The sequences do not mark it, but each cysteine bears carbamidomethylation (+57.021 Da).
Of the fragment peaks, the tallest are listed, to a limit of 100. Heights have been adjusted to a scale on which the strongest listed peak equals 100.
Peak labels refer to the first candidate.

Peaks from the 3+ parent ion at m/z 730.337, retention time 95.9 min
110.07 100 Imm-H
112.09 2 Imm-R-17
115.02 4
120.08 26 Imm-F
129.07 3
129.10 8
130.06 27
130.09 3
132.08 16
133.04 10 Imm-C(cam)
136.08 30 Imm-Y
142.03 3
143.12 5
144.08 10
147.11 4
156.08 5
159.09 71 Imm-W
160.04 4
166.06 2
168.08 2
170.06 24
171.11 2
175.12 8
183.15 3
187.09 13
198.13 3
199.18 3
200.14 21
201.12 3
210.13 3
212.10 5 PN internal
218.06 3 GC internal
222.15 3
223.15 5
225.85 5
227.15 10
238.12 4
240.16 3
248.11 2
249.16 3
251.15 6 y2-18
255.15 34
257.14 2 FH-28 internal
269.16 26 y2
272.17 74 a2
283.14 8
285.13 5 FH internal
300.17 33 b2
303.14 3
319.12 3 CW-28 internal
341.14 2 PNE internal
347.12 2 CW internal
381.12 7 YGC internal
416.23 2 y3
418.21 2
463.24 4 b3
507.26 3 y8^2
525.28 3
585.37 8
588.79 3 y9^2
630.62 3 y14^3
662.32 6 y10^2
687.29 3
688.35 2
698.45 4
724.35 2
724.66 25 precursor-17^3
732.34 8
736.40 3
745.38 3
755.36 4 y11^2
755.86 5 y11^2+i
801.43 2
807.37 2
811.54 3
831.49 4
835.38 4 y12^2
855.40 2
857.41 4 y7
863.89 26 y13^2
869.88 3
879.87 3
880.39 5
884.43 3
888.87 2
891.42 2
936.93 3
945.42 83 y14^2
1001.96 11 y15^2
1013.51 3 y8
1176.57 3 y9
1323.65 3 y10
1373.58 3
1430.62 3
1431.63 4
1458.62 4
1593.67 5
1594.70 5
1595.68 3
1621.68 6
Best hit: WLYGCWFYRPNETFHL
Est. probability: 99%
Formula: C107H137N25O24S | Monoisotopic mass: 2187.9989 Da | Share of listed intensity explained: 62% | Cleavages seen: 11 of 15 | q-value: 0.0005

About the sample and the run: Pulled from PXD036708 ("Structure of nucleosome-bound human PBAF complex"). Taxon: Homo sapiens. The sample: strain: Expi293F; material: purified recombinant PBAF complex bound to acetylated nucleosome; treatment: DSS cross-linking with ADP-BeF3. enzyme=trypsin. Mass spectrometer Q Exactive, fragmentation HCD.